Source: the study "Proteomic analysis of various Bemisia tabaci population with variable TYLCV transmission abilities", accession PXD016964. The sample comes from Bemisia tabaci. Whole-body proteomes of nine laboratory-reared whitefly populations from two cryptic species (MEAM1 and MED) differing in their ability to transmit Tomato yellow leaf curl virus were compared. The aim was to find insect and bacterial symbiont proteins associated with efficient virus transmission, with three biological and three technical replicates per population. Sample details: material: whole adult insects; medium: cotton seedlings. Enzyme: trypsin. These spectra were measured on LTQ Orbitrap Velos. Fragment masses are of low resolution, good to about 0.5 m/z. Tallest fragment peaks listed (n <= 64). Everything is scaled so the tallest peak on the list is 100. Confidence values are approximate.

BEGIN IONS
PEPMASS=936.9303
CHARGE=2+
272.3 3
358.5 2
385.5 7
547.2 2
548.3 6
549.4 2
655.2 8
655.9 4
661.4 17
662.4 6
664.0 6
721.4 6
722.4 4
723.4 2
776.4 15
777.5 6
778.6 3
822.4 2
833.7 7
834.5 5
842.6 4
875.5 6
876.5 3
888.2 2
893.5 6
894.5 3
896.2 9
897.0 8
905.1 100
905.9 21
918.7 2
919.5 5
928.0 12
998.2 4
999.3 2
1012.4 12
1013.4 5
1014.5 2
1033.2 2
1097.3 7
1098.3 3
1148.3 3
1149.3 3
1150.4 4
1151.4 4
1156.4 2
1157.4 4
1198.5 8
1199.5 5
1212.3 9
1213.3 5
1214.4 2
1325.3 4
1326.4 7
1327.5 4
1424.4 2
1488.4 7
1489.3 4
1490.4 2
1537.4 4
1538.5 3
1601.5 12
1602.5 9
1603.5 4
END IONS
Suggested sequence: (+42.01)-M(+15.99)QNDQGEHVDLYIPR
Conf.: 0.99
Alternative assignments: none
Chemical formula: C79H121N23O28S
Calculated monoisotopic mass: 1871.8472 Da
Error: -0.6 ppm
Intensity explained: 44%
Bond coverage: 10 of 14
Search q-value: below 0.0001
Protein's organism: Bemisia tabaci
Fragment matches:
547.2,b4
548.3,y4
549.4,y4 M+1
661.4,y5
662.4,y5 M+1
664.0,y11++
721.4,y12++
776.4,y6
777.5,y6 M+1
875.5,y7
876.5,y7 M+1
928.0,precursor-H2O++
998.2,b8
999.3,b8 M+1
1012.4,y8
1013.4,y8 M+1
1097.3,b9
1098.3,b9 M+1
1198.5,y10
1199.5,y10 M+1
1212.3,b10
1213.3,b10 M+1
1325.3,b11
1326.4,y11
1327.5,y11 M+1
1488.4,b12
1489.3,b12 M+1
1601.5,b13
1602.5,b13 M+1